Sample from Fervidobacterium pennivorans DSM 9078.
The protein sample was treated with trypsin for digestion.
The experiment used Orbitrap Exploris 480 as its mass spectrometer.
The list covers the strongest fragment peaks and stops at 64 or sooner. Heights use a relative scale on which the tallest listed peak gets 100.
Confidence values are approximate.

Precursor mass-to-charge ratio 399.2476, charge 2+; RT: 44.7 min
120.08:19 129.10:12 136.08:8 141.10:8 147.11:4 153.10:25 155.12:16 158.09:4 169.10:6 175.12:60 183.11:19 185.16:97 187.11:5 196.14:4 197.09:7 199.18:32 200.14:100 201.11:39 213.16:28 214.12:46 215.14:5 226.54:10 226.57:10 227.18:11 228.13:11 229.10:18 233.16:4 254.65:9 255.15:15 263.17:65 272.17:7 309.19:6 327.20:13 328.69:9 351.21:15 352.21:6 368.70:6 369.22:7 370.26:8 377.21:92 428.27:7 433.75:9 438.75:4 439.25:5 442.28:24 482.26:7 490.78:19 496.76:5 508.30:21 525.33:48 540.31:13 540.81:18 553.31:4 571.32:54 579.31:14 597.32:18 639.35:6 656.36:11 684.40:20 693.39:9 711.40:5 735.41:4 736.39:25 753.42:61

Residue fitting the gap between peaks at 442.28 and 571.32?
For a gap of 129.04, the match is glutamate (E), with residue mass 129.04.

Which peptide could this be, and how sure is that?
ILEGIPR 0.98

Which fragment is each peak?
175.12,y1+
571.32,y5+
199.18,a2+
442.28,y4+
684.40,y6+
255.15,y2-NH3+
227.18,b2+
272.17,y2+
553.31,y5-H2O+
158.09,y1-NH3+
Apparently also in the isolation window: IVNIPMPPRR [z=3] - b2+ 213.16, b3+ 327.20, y3+ 428.27, y4+ 525.33, y5+ 656.36, y6+ 753.42